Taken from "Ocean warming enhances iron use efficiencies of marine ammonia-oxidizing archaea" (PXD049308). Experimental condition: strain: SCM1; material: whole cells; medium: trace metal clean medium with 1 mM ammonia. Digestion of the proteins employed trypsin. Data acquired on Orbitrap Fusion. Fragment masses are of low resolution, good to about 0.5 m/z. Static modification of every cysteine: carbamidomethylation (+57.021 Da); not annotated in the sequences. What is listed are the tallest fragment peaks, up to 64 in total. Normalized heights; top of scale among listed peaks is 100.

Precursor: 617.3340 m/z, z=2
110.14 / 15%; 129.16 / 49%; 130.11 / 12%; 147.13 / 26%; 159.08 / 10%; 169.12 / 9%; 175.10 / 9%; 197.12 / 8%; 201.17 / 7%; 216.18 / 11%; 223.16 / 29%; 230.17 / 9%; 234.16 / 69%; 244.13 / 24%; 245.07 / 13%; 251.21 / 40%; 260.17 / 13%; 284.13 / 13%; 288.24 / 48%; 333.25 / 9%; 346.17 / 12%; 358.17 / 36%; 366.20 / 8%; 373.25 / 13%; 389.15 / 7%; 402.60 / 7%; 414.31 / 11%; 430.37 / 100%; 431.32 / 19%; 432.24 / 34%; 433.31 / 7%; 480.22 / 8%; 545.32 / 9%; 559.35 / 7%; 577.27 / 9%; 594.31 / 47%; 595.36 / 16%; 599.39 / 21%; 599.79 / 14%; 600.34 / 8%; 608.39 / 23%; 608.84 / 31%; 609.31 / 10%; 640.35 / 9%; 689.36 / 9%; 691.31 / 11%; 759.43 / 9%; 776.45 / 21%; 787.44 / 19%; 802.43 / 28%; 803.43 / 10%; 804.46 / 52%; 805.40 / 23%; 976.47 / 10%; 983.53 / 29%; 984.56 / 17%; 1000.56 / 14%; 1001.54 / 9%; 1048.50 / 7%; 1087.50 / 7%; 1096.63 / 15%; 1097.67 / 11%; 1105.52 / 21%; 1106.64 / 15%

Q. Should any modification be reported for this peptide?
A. Modifications to report: none.

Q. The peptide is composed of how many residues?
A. The peptide is 11 residues long.

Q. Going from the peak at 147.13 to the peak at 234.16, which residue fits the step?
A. A difference of 87.03 is observed; it matches serine (S), residue mass 87.03.

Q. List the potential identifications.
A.
1. HLDNNPIPVSK (99%)

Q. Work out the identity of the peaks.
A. 129.16 = y1-H2O; 147.13 = y1; 216.18 = y2-H2O; 223.16 = a2; 234.16 = y2; 251.21 = b2; 333.25 = y3; 366.20 = b3; 402.60 = b7++; 430.37 = y4; 431.32 = y4 isotope; 480.22 = b4; 577.27 = b5-NH3; 594.31 = b5; 595.36 = b5 isotope; 608.39 = parent-H2O++; 640.35 = y6; 691.31 = b6; 776.45 = a7; 787.44 = b7-NH3; 804.46 = b7; 805.40 = b7 isotope; 983.53 = y9; 984.56 = y9 isotope; 1000.56 = b9; 1001.54 = b9 isotope; 1087.50 = b10; 1096.63 = y10; 1097.67 = y10 isotope

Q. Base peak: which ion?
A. The signal at m/z 430.37 corresponds to y4, namely the last 4 residues (PVSK), charge 1+.